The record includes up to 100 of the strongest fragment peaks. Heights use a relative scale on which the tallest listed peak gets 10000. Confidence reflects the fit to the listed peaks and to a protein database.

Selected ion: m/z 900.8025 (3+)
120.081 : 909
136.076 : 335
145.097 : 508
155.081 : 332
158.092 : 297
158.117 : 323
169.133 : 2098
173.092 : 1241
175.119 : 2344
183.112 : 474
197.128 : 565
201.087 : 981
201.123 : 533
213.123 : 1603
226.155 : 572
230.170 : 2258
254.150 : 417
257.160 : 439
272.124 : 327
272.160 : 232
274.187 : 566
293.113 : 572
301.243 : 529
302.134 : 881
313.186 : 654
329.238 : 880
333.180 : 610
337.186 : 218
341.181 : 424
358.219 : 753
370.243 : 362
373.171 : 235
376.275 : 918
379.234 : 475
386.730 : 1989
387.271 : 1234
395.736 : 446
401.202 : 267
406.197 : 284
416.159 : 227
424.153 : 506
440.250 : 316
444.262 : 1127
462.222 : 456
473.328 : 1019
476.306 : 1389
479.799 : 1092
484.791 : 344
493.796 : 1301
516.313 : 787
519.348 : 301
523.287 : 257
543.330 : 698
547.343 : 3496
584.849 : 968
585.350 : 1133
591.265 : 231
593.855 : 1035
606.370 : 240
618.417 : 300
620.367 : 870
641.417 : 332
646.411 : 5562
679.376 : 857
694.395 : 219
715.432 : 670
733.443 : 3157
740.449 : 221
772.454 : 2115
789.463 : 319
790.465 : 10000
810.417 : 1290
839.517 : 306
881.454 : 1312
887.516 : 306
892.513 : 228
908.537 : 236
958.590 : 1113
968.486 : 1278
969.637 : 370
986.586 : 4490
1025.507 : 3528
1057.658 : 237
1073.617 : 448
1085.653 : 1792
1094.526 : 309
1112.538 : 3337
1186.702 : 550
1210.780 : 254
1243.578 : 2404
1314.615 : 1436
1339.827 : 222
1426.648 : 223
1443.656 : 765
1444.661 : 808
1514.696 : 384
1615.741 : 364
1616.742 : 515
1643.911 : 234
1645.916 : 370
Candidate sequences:
1. [TMT6plex]-VFAVSGPVVTAEAMSGSAMYELVR - confident
Molecular formula: C117[13C]4H195N28[15N]O36S2; Error: -0.3 ppm; Explained intensity: 76%; From protein: V-type proton ATPase catalytic subunit A isoform 2 (Vha68-2, Q27331); Location: 19-42
Assignments: F immonium at 120.081; Y immonium at 136.076; internal TA-CO at 145.097; internal GP at 155.081; y1-NH3 at 158.092; internal PV-CO at 169.133; internal TA at 173.092; y1 at 175.119; internal VT-H2O at 183.112; internal PV at 197.128; internal AE at 201.087; internal VT at 201.123; tag ion at 230.170; internal GPV at 254.150; y2-NH3 at 257.160; internal AEA at 272.124; internal VTA at 272.160; y2 at 274.187; internal YE at 293.113; a1 at 301.243; internal TAE at 302.134; b1 at 329.238; internal VSGP at 341.181; y3-NH3 at 370.243; internal TAEA at 373.171; y3 at 387.271; internal VTAE at 401.202; internal YEL at 406.197; internal MYE at 424.153; b2 at 476.306; y4 at 516.313; a3 at 519.348; b3 at 547.343; a4 at 618.417; b4 at 646.411; y5 at 679.376; b5-H2O at 715.432; b5 at 733.443; b6-H2O at 772.454; b6 at 790.465; y6 at 810.417; y7 at 881.454; b7 at 887.516; a8 at 958.590; y8 at 968.486; b8 at 986.586; y9 at 1025.507; a9 at 1057.658; b9 at 1085.653; y10-H2O at 1094.526; y10 at 1112.538; b10 at 1186.702; y11 at 1243.578; y12 at 1314.615; y13 at 1443.656; y13 M+1 at 1444.661; y14 at 1514.696; y15 at 1615.741; y15 M+1 at 1616.742

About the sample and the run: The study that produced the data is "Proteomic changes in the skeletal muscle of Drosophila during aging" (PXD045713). Organism of origin: Drosophila melanogaster. Recorded for this sample: run type: fraction series; strain: w1118; material: thorax (skeletal muscle), male; mixed conditions: age 1 week and 8 weeks; fraction: 7. The proteins underwent trypsin digestion. The measurements used Orbitrap Fusion as the mass spectrometer and HCD for fragmentation.